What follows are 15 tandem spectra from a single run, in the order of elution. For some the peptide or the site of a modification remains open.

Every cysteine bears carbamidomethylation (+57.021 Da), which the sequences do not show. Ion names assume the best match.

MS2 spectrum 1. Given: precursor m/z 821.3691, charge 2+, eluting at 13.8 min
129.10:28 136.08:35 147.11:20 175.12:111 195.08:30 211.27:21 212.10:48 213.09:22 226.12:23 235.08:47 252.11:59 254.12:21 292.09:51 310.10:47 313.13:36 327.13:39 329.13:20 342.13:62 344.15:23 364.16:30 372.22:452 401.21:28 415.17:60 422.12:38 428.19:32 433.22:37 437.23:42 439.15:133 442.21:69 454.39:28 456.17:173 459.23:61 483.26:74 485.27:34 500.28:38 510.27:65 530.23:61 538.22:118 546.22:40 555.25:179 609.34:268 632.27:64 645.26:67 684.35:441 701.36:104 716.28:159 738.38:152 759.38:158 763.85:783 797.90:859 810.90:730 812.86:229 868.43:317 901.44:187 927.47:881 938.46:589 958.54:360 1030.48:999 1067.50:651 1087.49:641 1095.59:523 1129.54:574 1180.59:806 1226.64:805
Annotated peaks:
m/z 129.10: y1-H2O
m/z 147.11: y1
m/z 195.08: b2-NH3
m/z 212.10: b2
m/z 226.12: PAG internal
m/z 310.10: b3-NH3
m/z 327.13: b3
m/z 329.13: CPA internal
m/z 342.13: PDE internal
m/z 344.15: DEV internal
m/z 372.22: y4
m/z 439.15: b4-NH3
m/z 456.17: b4
m/z 483.26: y5-NH3
m/z 500.28: y5
m/z 555.25: b5
m/z 759.38: y7
m/z 812.86: parent-NH3++
m/z 927.47: y9
m/z 1087.49: y10
Likeliest peptide: NPDEVCPAGW[+15.9949]QPGAK (likely)

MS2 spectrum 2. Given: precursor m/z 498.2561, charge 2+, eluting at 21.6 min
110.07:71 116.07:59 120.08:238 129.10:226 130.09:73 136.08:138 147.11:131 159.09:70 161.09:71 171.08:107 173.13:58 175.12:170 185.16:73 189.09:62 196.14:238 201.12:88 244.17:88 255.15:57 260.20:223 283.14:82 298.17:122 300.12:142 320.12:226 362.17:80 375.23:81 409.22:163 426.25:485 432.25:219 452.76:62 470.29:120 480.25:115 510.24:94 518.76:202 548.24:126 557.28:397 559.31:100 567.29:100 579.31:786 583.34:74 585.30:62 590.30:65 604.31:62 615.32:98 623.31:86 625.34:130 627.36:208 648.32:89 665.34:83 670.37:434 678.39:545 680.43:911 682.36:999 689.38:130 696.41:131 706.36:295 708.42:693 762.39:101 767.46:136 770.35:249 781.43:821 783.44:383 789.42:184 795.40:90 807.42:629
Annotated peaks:
m/z 120.08: imm. F
m/z 129.10: y1-H2O
m/z 130.09: y1-NH3
m/z 147.11: y1
m/z 161.09: a2
m/z 171.08: b2-H2O
m/z 189.09: b2
m/z 260.20: y2
m/z 300.12: b3-H2O
m/z 320.12: FGD internal
m/z 375.23: y3
m/z 432.25: y4
m/z 579.31: y5
m/z 678.39: y6
m/z 789.42: y7-H2O
m/z 807.42: y7
Likeliest peptide: STEVFGDLK (near certain)
Calculated monoisotopic mass: 994.4971 Da; Protein match: methylmalonate-semialdehyde dehydrogenase (CoA acylating) (PPAR00522_LOCUS416, A0A7S0UIT6)

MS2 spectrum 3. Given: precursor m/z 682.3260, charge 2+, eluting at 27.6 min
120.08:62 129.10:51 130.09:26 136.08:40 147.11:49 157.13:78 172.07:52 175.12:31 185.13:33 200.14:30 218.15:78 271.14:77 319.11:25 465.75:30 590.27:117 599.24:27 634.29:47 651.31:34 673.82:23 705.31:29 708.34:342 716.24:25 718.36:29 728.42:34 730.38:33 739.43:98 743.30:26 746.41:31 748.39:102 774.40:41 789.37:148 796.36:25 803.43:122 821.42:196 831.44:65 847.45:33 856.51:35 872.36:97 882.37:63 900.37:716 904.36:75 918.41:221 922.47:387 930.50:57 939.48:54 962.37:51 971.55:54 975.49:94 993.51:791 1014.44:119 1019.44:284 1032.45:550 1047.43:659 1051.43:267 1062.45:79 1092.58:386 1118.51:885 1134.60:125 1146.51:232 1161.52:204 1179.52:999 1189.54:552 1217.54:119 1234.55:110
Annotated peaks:
m/z 120.08: imm. F
m/z 129.10: y1-H2O
m/z 130.09: y1-NH3
m/z 147.11: y1
m/z 157.13: a2
m/z 185.13: b2
m/z 200.14: y2-H2O
m/z 218.15: y2
m/z 590.27: y10++
m/z 789.37: y7
m/z 900.37: b8
m/z 918.41: y8
m/z 1019.44: a9
m/z 1032.45: y9
m/z 1047.43: b9
m/z 1118.51: a10
m/z 1146.51: b10
m/z 1161.52: y10-H2O
m/z 1179.52: y10
m/z 1189.54: a11
m/z 1217.54: b11
Likeliest peptide: AIFNESSEFVAK, carrying a sodium ion in place of a proton (+21.982 Da) at an undetermined site (very likely)
Protein match: Plastid triose phosphate isomerase (A6XGS7)

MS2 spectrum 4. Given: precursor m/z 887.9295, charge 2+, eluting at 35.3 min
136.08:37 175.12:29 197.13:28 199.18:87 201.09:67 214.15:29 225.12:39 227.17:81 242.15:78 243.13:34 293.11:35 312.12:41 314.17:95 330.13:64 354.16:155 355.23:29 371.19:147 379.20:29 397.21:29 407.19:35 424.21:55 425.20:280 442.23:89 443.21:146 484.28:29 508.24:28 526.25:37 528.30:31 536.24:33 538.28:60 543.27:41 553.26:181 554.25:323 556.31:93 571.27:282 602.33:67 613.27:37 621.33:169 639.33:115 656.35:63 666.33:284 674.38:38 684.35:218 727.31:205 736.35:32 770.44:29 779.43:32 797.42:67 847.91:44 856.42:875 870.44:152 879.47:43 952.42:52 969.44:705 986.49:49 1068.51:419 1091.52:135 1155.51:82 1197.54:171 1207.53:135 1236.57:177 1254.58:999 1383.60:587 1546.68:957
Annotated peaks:
m/z 136.08: imm. Y
m/z 175.12: y1
m/z 199.18: a2
m/z 227.17: b2
m/z 293.11: YE internal
m/z 526.25: y9-NH3++
m/z 613.27: y5
m/z 727.31: y6
m/z 952.42: y8-NH3
m/z 969.44: y8
m/z 1068.51: y9
m/z 1197.54: y10
m/z 1236.57: y11-H2O
m/z 1254.58: y11
m/z 1383.60: y12
m/z 1546.68: y13
Likeliest peptide: LIYEGEVIENYSGMR as its M+2 isotope (near certain)
Calculated monoisotopic mass: 1771.8451 Da; Protein match: Thioredoxin domain-containing protein (PPAR00522_LOCUS395, A0A7S0UIS9)

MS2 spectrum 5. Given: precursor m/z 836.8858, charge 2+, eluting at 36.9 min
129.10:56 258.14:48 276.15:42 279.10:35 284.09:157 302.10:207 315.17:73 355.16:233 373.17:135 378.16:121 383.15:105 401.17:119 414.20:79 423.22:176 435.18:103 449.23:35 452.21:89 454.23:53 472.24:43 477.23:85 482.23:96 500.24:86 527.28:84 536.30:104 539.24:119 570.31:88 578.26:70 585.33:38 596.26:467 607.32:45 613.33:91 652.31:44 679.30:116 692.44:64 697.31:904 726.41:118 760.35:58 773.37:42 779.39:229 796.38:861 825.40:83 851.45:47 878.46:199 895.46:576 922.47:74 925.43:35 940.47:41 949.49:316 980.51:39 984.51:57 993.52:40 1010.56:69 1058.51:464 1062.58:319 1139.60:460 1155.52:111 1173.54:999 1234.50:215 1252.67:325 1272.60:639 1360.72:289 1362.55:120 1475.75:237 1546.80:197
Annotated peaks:
m/z 129.10: y1-H2O
m/z 258.14: VTG internal
m/z 279.10: DY internal
m/z 284.09: b3-H2O
m/z 302.10: b3
m/z 373.17: a4
m/z 378.16: VDY internal
m/z 383.15: b4-H2O
m/z 401.17: b4
m/z 435.18: y3-NH3
m/z 452.21: y3
m/z 477.23: VVDY internal
m/z 482.23: b5-H2O
m/z 539.24: y4
m/z 578.26: y5-H2O
m/z 596.26: y5
m/z 679.30: y6-H2O
m/z 697.31: y6
m/z 796.38: y7
m/z 1058.51: y9
m/z 1155.52: y10-H2O
m/z 1173.54: y10
m/z 1272.60: y11
Likeliest peptide: EGDVVDYVVTGSW[+31.9898]SK (very likely)
Calculated monoisotopic mass: 1671.7628 Da; Protein match: Phosphoserine aminotransferase (PPAR00522_LOCUS22059, A0A7S0VRF6)

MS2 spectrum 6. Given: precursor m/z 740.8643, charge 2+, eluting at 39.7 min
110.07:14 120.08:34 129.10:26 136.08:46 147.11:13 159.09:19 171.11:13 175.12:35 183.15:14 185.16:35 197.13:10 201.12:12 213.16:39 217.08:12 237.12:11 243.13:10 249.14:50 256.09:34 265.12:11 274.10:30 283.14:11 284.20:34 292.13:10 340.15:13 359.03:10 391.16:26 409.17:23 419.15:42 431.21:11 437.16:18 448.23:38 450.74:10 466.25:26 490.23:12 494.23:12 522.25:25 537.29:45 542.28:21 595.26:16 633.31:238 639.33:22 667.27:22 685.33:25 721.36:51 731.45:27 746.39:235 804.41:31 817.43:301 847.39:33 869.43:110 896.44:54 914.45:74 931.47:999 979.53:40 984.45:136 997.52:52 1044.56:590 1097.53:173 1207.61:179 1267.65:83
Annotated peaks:
m/z 136.08: imm. Y
m/z 159.09: imm. W
m/z 171.11: LG internal
m/z 175.12: y1
m/z 237.12: TY-CO internal
m/z 256.09: b3-H2O
m/z 265.12: TY internal
m/z 274.10: b3
m/z 409.17: a4
m/z 419.15: b4-H2O
m/z 431.21: y3-NH3
m/z 437.16: b4
m/z 448.23: y3
m/z 633.31: y5
m/z 746.39: y6
m/z 817.43: y7
m/z 914.45: y8-NH3
m/z 931.47: y8
m/z 1044.56: y9
m/z 1207.61: y10
Likeliest peptide: N[+0.9840]GTYINALGQSWR (very likely)
Calculated monoisotopic mass: 1479.7106 Da; Protein match: Glutamate--cysteine ligase (PPAR00522_LOCUS14924, A0A7S0V987)

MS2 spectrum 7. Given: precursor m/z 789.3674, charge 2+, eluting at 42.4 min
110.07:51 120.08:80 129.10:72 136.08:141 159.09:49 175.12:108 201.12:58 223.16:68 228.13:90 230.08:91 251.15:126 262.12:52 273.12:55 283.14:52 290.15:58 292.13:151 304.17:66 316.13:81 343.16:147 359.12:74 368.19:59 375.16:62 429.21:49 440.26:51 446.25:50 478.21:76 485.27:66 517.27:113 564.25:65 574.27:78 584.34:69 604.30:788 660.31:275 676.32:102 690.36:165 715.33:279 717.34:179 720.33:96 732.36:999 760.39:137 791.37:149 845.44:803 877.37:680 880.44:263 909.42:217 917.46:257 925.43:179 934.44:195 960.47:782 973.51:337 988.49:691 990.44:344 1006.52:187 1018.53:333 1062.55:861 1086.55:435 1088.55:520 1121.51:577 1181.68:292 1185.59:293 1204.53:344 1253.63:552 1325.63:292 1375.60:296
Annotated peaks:
m/z 129.10: y1-H2O
m/z 230.08: b2
m/z 343.16: b3
m/z 660.31: y6
m/z 717.34: y7
m/z 877.37: y8
m/z 990.44: y9
m/z 1121.51: y10
Likeliest peptide: DNLIMICGPPGMMK as its M+1 isotope (very likely)
Calculated monoisotopic mass: 1575.7281 Da; Protein match: NADH-cytochrome b5 reductase (PPAR00522_LOCUS2090, A0A7S0ULK4)

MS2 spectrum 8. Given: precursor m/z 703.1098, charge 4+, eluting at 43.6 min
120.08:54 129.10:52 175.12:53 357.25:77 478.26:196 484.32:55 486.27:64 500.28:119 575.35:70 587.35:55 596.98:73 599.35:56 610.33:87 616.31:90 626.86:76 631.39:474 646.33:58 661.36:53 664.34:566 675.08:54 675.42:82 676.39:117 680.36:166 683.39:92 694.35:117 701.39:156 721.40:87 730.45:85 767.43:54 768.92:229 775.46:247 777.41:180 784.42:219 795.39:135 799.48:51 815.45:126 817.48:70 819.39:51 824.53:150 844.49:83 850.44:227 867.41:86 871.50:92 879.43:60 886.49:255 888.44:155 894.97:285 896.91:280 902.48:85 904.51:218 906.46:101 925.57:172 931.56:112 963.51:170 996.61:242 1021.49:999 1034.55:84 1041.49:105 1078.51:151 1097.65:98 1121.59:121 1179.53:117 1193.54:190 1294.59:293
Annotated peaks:
m/z 120.08: imm. F
m/z 175.12: y1
m/z 484.32: b4
m/z 596.98: b16+++
m/z 631.39: b5
m/z 694.35: y5
m/z 730.45: b6
m/z 795.39: y6
m/z 799.48: b7-H2O
m/z 817.48: b7
m/z 894.97: b16++
m/z 896.91: y15++
m/z 904.51: b8
m/z 1021.49: y8
Likeliest peptide: RIITFVSSIGNVINHDPETNEYLR, carrying a sodium ion in place of a proton (+21.982 Da) at an undetermined site (toss-up)

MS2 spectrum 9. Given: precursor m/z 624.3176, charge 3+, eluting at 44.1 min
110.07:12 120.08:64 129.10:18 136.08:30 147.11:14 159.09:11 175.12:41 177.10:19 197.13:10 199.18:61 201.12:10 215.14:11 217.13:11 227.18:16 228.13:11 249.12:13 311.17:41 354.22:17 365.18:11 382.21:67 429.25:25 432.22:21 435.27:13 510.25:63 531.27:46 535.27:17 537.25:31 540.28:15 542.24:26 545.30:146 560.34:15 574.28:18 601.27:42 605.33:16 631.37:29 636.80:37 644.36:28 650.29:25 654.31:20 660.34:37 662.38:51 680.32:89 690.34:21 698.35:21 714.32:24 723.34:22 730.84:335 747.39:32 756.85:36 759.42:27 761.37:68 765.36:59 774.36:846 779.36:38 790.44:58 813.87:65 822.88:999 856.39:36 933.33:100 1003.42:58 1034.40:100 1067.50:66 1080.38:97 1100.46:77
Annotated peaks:
m/z 120.08: imm. F
m/z 175.12: y1
m/z 199.18: a2
m/z 227.18: b2
m/z 432.22: y3
m/z 545.30: y4
m/z 636.80: y10++
m/z 680.32: y11++
m/z 730.84: y12++
m/z 765.36: y13-H2O++
m/z 774.36: y13++
m/z 822.88: y14++
Likeliest peptide: LLPSTSALFVCDIQER plus a sodium ion in place of a proton (+21.982 Da), site not determined (very likely)
Protein match: Isochorismatase-like domain-containing protein (PPAR00522_LOCUS15219, A0A7S0V9V2)

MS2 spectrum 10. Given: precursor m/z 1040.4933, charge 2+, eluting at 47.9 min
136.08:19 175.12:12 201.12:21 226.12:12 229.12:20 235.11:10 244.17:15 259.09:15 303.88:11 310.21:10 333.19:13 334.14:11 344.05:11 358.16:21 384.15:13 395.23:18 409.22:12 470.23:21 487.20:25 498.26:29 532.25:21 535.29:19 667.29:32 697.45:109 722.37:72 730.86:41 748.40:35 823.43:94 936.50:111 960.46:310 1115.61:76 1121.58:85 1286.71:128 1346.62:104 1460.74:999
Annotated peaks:
m/z 175.12: y1
m/z 201.12: a2
m/z 226.12: PQ internal
m/z 229.12: b2
m/z 259.09: EE internal
m/z 333.19: y3
m/z 358.16: b3
m/z 487.20: b4
m/z 722.37: y6
m/z 823.43: y7
m/z 936.50: y8
m/z 1121.58: y10
m/z 1460.74: y13
Likeliest peptide: DIEEMPQNNALTLFEASR as its M+2 isotope (near certain)
Calculated monoisotopic mass: 2076.9786 Da; Protein match: Uncharacterized protein (PPAR00522_LOCUS8954, A0A7S0YIP5)

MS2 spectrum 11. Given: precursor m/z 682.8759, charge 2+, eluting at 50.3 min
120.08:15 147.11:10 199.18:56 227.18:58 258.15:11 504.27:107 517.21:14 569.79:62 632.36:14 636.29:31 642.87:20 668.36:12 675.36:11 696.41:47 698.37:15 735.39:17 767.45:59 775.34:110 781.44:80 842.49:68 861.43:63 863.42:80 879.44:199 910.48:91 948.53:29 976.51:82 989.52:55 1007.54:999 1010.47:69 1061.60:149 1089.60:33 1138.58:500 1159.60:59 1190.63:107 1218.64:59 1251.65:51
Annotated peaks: none
Likeliest peptide: no peptide assigned

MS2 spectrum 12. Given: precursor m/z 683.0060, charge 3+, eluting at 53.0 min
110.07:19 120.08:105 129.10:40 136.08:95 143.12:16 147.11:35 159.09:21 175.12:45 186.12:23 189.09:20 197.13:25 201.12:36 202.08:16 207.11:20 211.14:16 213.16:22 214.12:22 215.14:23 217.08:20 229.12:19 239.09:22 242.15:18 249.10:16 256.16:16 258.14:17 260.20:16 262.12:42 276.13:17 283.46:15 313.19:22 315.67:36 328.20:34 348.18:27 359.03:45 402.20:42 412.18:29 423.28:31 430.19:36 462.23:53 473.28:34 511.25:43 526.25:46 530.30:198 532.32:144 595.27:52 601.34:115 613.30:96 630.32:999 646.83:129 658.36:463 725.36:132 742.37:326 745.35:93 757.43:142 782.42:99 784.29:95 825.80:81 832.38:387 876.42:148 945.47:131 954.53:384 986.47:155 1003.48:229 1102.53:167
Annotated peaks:
m/z 120.08: imm. F
m/z 129.10: y1-H2O
m/z 147.11: y1
m/z 186.12: VN-CO internal
m/z 201.12: LS internal
m/z 202.08: NS internal
m/z 213.16: IV internal
m/z 214.12: VN internal
m/z 262.12: FN internal
m/z 313.19: VNV internal
m/z 315.67: y6++
m/z 348.18: y3
m/z 402.20: a5
m/z 412.18: b5-H2O
m/z 430.19: b5
m/z 462.23: y4
m/z 511.25: b6-H2O
m/z 613.30: y6-NH3
m/z 630.32: y6
m/z 725.36: b8-NH3
m/z 742.37: b8
m/z 745.35: y7
m/z 832.38: y8
m/z 945.47: y9
m/z 986.47: b10-NH3
m/z 1003.48: b10
Likeliest peptide: SN[+0.9840]GGIVNVFNVLSDPANNSK (likely)

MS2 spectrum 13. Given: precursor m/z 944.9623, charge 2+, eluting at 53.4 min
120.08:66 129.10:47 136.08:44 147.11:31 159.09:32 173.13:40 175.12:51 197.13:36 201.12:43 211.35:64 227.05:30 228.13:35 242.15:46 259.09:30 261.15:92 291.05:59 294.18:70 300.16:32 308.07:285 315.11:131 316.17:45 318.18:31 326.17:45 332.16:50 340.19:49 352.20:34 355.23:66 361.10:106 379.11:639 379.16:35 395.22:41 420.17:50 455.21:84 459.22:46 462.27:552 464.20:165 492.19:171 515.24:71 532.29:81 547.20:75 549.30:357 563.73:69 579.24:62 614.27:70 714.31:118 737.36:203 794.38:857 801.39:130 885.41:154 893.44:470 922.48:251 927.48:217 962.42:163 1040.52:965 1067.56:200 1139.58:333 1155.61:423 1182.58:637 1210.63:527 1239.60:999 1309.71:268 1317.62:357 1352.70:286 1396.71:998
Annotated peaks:
m/z 120.08: imm. F
m/z 129.10: y1-H2O
m/z 147.11: y1
m/z 173.13: IS-CO internal
m/z 201.12: IS internal
m/z 294.18: y2
m/z 308.07: b2
m/z 315.11: b3-CH4SO
m/z 316.17: PAF internal
m/z 318.18: AVF internal
m/z 332.16: M[+15.9949]AI internal
m/z 361.10: b3-H2O
m/z 379.11: b3
m/z 462.27: y4
m/z 464.20: a4
m/z 492.19: b4
m/z 549.30: y5
m/z 737.36: y7
m/z 794.38: y8
m/z 893.44: y9
m/z 1040.52: y10
m/z 1139.58: y11
m/z 1210.63: y12
m/z 1309.71: y13
m/z 1396.71: y14
Likeliest peptide: CM[+15.9949]AISVAVFVGGMSPAFK as its M+1 isotope (near certain)
Calculated monoisotopic mass: 1886.9093 Da; Protein match: methylmalonate-semialdehyde dehydrogenase (CoA acylating) (PPAR00522_LOCUS416, A0A7S0UIT6)

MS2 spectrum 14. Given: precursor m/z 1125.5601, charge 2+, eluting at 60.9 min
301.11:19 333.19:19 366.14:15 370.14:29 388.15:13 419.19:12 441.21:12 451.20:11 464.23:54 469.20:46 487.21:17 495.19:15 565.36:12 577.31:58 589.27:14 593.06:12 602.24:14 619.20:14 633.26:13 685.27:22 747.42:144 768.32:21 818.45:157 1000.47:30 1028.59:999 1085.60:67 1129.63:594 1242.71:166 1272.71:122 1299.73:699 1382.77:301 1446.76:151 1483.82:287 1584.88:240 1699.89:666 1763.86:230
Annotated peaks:
m/z 301.11: b3
m/z 333.19: y3
m/z 370.14: b4-H2O
m/z 388.15: b4
m/z 464.23: y4
m/z 469.20: b5-H2O
m/z 487.21: b5
m/z 577.31: y5
m/z 602.24: b6
m/z 685.27: b7-H2O
m/z 747.42: y7
m/z 818.45: y8
m/z 1028.59: y10
m/z 1129.63: y11
m/z 1242.71: y12
m/z 1299.73: y13
m/z 1446.76: y14
m/z 1483.82: y15-CH4SO
m/z 1699.89: y17-CH4SO
Likeliest peptide: N[+0.9840]GQSVDTTM[+15.9949]GLTPLAGLIMGTR (near certain)
Calculated monoisotopic mass: 2249.1032 Da; Protein match: Probable acetate kinase (PPAR00522_LOCUS19293, A0A7S0VF08)

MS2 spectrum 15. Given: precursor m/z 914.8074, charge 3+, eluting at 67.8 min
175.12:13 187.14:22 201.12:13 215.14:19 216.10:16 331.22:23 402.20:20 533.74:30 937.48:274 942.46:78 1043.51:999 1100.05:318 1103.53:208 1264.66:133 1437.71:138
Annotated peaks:
m/z 175.12: y1
m/z 187.14: a2
m/z 201.12: LS internal
m/z 215.14: b2
m/z 216.10: SQ internal
m/z 331.22: y2
m/z 937.48: y17++
m/z 1043.51: y19++
m/z 1100.05: y20++
m/z 1103.53: y10
Likeliest peptide: TLSQILPDLMQLAVDSLAAEGEDRR as its M+1 isotope (very likely)
Calculated monoisotopic mass: 2740.4065 Da; Protein match: Stalled ribosome sensor GCN1-like HEAT repeats region domain-containing protein (PPAR00522_LOCUS4136, A0A7S0YBW0)

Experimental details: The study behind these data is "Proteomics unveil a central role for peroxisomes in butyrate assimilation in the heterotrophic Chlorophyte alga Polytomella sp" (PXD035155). In terms of species, the sample is from Polytomella sp. SAG 198.80. Conditions of this sample: strain: SAG 198.80; material: cells; medium: HBP medium with butyrate (1 gC/L); time: exponential growth phase. Proteins were subjected to digestion with trypsin. Data acquired on Q Exactive HF.